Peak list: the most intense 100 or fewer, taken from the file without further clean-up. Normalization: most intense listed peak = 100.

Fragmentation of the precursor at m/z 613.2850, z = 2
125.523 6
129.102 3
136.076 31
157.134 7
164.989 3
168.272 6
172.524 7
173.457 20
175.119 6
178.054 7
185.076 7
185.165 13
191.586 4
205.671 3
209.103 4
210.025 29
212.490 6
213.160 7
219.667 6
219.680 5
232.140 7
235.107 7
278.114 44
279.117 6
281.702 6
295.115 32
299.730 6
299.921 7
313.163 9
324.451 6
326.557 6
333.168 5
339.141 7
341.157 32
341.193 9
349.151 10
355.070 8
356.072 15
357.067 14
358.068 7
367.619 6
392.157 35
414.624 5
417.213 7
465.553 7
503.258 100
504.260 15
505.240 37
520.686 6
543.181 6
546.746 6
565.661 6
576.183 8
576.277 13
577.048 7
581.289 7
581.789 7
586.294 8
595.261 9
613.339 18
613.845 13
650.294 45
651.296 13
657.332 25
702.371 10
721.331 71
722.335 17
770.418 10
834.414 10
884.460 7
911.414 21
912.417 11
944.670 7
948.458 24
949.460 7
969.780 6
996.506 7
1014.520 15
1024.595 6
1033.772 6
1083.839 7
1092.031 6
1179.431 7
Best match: (carb)-AYNLAM(ox)PSSGR (probable)
Share of listed intensity explained: 50% | Cleavages seen: 7 of 10 | Protein: Transcription termination factor Rho (rho, A0A916P5H5) | Residues: 273-283 | Protein's organism: Dehalococcoides mccartyi | Observed mass: 1224.555 Da
Matched peaks: y5 (503.258); y7 (721.331); y6 (650.294); b2 (278.114); b4 (505.240); b3 (392.157); immonium Y (136.076); y7-CH4SO (657.332); y9 (948.458); y7+i (722.335); y5+i (504.260); b5 (576.277); y6+i (651.296); y8 (834.414); y8-CH4SO (770.418); y6-CH4SO (586.294); y9+i (949.460); y9-CH4SO (884.460); precursor-CH4SO^2 (581.289); precursor-CH4SO^2+i (581.789); y2 (232.140); b2+i (279.117); y1 (175.119)

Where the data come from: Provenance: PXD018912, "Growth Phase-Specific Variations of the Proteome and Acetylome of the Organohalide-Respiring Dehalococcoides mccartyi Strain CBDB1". In terms of species, the sample is from Dehalococcoides mccartyi CBDB1. Sample details: strain: CBDB1; material: cells; medium: carbonate-buffered synthetic medium with acetate, hydrogen and 1,2,3-trichlorobenzene. Protease for the digest: trypsin.